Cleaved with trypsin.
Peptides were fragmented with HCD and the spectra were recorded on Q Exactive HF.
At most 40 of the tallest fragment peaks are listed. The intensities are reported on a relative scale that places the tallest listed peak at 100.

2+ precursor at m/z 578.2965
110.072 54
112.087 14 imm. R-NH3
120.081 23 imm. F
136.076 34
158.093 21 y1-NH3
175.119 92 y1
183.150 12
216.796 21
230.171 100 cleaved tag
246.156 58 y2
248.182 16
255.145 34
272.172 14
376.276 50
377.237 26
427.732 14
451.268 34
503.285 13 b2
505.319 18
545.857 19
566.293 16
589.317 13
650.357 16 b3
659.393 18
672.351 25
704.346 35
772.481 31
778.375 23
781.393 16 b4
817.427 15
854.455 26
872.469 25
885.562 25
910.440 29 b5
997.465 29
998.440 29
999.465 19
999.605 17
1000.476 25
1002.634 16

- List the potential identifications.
  #1 [TMT6plex]-LC[Carbamidomethyl]FMEAR (almost certain)
Probable co-eluting peptide: [TMT6plex]-FPDDLYR (2+), giving y3 451.268, y4 566.293, b3 589.317, b4 704.346, y6 778.375, b5 817.427